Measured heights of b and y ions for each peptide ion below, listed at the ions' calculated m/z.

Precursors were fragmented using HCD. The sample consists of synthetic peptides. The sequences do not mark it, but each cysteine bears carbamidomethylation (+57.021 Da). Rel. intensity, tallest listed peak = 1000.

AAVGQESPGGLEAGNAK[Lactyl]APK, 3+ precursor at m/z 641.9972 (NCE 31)
143.081 <290> "b2"
147.113 <507> "y1"
242.150 <214> "b3"
244.166 <997> "y2"
293.682 <8> "y5²⁺"
299.171 <50> "b4"
315.203 <511> "y3"
350.703 <38> "y6²⁺"
379.214 <95> "y7²⁺"
414.732 <30> "y8²⁺"
427.230 <269> "b5"
515.319 <515> "y4"
556.273 <211> "b6"
586.356 <296> "y5"
641.344 <344> "y13²⁺"
684.859 <105> "y14²⁺"
700.399 <397> "y6"
740.357 <250> "b8"
757.420 <1000> "y7"
797.379 <43> "b9"
805.394 <17> "b17²⁺"
828.457 <728> "y8"
841.921 <26> "y17²⁺"
854.400 <580> "b10"
891.455 <5> "y18²⁺"
957.500 <415> "y9"
967.484 <254> "b11"
1070.584 <28> "y10"
1096.527 <78> "b12"
1127.605 <24> "y11"
1224.585 <31> "b14"
1281.680 <16> "y13"
1409.666 <25> "b16"

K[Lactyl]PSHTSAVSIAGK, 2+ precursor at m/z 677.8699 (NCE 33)
147.113 <595> "y1"
204.134 <958> "y2"
275.171 <1000> "y3"
298.176 <260> "b2"
385.208 <232> "b3"
388.255 <181> "y4"
391.196 <60> "b7²⁺"
440.730 <63> "b8²⁺"
475.287 <263> "y5"
484.246 <239> "b9²⁺"
485.769 <335> "y10²⁺"
522.267 <125> "b4"
529.285 <250> "y11²⁺"
574.356 <105> "y6"
577.812 <599> "y12²⁺"
623.315 <67> "b5"
645.393 <67> "y7"
732.425 <318> "y8"
781.384 <186> "b7"
833.473 <463> "y9"
880.452 <406> "b8"
967.484 <400> "b9"
970.532 <278> "y10"
1057.564 <418> "y11"
1080.568 <215> "b10"
1151.605 <309> "b11"
1154.616 <183> "y12"
1208.627 <120> "b12"

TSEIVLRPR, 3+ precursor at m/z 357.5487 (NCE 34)
175.119 <907> "y1"
189.087 <639> "b2"
214.640 <71> "y3²⁺"
271.182 <185> "y4²⁺"
272.172 <970> "y2"
320.716 <525> "y5²⁺"
377.258 <951> "y6²⁺"
428.273 <87> "y3"
441.780 <591> "y7²⁺"
485.296 <1000> "y8²⁺"
541.357 <334> "y4"
640.425 <414> "y5"
753.509 <104> "y6"

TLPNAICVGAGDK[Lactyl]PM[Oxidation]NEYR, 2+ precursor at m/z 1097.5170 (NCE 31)
175.119 <552> "y1"
215.139 <21> "b2"
338.182 <168> "y2"
426.235 <14> "b4"
497.272 <474> "b5"
581.268 <95> "y4"
610.356 <259> "b6"
634.782 <46> "y10²⁺"
663.293 <60> "y11²⁺"
733.869 <9> "b14²⁺"
825.356 <927> "y6"
997.514 <18> "b10"
1010.461 <136> "b18²⁺"
1025.472 <329> "y7"
1054.535 <159> "b11"
1140.499 <42> "y8"
1197.521 <667> "y9"
1268.558 <79> "y10"
1325.579 <1000> "y11"
1424.647 <521> "y12"

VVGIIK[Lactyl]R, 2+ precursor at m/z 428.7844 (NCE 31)
175.119 <153> "y1"
199.144 <241> "b2"
256.166 <89> "b3"
301.205 <16> "y4²⁺"
329.716 <3> "y5²⁺"
369.250 <15> "b4"
375.235 <45> "y2"
379.250 <17> "y6²⁺"
488.319 <196> "y3"
601.403 <56> "y4"
658.425 <1000> "y5"
682.450 <1> "b6"
757.493 <119> "y6"

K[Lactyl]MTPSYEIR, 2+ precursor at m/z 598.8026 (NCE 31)
175.119 <198> "y1"
288.203 <214> "y2"
290.658 <3> "y4²⁺"
309.152 <14> "b5²⁺"
332.164 <409> "b2"
334.174 <11> "y5²⁺"
382.701 <104> "y6²⁺"
417.246 <28> "y3"
433.212 <586> "b3"
580.309 <87> "y4"
617.296 <1> "b5"
667.341 <101> "y5"
764.394 <1000> "y6"
780.360 <2> "b6"
865.441 <723> "y7"
996.482 <202> "y8"
1022.486 <2> "b8"

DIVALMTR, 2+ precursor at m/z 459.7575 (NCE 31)
175.119 <204> "y1"
229.118 <616> "b2"
260.649 <4> "y4²⁺"
276.167 <42> "y2"
328.187 <172> "b3"
399.224 <64> "b4"
407.207 <188> "y3"
512.308 <5> "b5"
520.291 <356> "y4"
591.328 <837> "y5"
643.348 <8> "b6"
690.397 <1000> "y6"
744.396 <2> "b7"
803.481 <1> "y7"

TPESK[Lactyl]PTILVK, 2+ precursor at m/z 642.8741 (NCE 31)
147.113 <829> "y1"
199.108 <666> "b2"
246.181 <369> "y2"
328.150 <305> "b3"
356.679 <17> "b6²⁺"
359.265 <246> "y3"
407.203 <46> "b7²⁺"
415.182 <158> "b4"
435.787 <10> "y7²⁺"
463.745 <32> "b8²⁺"
472.349 <30> "y4"
479.303 <36> "y8²⁺"
520.287 <24> "b9²⁺"
543.824 <23> "y9²⁺"
573.397 <53> "y5"
592.350 <814> "y10²⁺"
615.298 <89> "b5"
670.450 <1000> "y6"
712.351 <11> "b6"
813.399 <120> "b7"
870.566 <163> "y7"
926.483 <79> "b8"
957.598 <448> "y8"
1039.567 <70> "b9"
1086.641 <413> "y9"
1138.635 <38> "b10"
1183.693 <49> "y10"

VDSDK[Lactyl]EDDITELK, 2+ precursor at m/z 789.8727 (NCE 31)
147.113 <650> "y1"
215.103 <1000> "b2"
260.197 <742> "y2"
302.135 <232> "b3"
389.239 <173> "y3"
417.162 <192> "b4"
490.287 <510> "y4"
545.233 <151> "b9²⁺"
581.796 <252> "y9²⁺"
595.757 <24> "b10²⁺"
603.371 <354> "y5"
617.278 <233> "b5"
639.309 <83> "y10²⁺"
660.278 <159> "b11²⁺"
682.825 <111> "y11²⁺"
718.398 <200> "y6"
833.425 <668> "y7"
861.347 <40> "b7"
962.468 <904> "y8"
976.374 <15> "b8"
1089.458 <57> "b9"
1162.584 <277> "y9"
1190.506 <23> "b10"
1277.611 <345> "y10"
1364.643 <310> "y11"
1479.670 <144> "y12"

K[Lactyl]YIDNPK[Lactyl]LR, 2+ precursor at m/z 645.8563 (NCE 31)
175.119 <347> "y1"
288.203 <77> "y2"
353.674 <5> "b5²⁺"
364.187 <513> "b2"
464.267 <8> "y7²⁺"
477.271 <194> "b3"
488.319 <33> "y3"
545.798 <8> "y8²⁺"
585.372 <531> "y4"
592.298 <81> "b4"
699.415 <510> "y5"
706.341 <24> "b5"
814.442 <757> "y6"
927.526 <1000> "y7"
1003.509 <6> "b7"
1090.589 <372> "y8"
1116.594 <10> "b8"